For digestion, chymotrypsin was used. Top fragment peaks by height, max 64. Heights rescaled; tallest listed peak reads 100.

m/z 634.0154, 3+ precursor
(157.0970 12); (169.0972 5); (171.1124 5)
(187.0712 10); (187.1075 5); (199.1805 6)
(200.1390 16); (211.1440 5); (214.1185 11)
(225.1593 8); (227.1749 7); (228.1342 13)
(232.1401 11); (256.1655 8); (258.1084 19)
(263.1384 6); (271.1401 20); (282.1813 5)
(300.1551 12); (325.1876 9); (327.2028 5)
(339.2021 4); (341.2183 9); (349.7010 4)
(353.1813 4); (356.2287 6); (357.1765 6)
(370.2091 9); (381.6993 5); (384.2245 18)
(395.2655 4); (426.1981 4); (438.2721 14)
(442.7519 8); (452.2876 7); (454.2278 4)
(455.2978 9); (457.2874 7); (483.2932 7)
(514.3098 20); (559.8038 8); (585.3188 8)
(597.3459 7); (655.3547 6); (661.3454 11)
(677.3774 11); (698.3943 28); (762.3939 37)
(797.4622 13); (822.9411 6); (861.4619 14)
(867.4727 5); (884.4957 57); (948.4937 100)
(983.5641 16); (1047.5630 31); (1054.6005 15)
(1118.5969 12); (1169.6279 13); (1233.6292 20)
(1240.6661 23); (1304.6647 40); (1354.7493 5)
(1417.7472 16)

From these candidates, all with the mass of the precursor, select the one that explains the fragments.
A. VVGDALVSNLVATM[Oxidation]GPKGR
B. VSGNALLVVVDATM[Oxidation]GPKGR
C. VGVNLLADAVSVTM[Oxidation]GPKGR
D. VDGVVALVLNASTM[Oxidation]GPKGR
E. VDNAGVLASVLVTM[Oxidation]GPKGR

C
Ion types: b and y; matched: 8 for A, 7 for B, 19 for C, 6 for D and 7 for E.

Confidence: secure, 99%
Assignments: 157.0970 b2 | 169.0972 VS-H2O internal | 171.1124 AV internal | 187.0712 AD internal | 187.1075 VS internal | 199.1805 LL-CO internal | 200.1390 NL-CO internal | 214.1185 VN internal | 227.1749 LL internal | 228.1342 NL internal | 232.1401 y2 | 256.1655 b3 | 258.1084 ADA internal | 271.1401 GVN internal | 300.1551 LAD internal | 327.2028 VNL internal | 341.2183 NLL internal | 349.7010 y7-CH4SO++ | 353.1813 b4-NH3 | 357.1765 ADAV internal | 370.2091 b4 | 381.6993 y7++ | 384.2245 GVNL internal | 455.2978 a5 | 457.2874 y4 | 483.2932 b5 | 514.3098 y5 | 559.8038 y11++ | 597.3459 y6-CH4SO | 661.3454 y6 | 698.3943 y7-CH4SO | 762.3939 y7 | 797.4622 y8-CH4SO | 822.9411 y16++ | 861.4619 y8 | 884.4957 y9-CH4SO | 948.4937 y9 | 983.5641 y10-CH4SO | 1047.5630 y10 | 1054.6005 y11-CH4SO | 1118.5969 y11 | 1169.6279 y12-CH4SO | 1233.6292 y12 | 1240.6661 y13-CH4SO | 1304.6647 y13 | 1417.7472 y14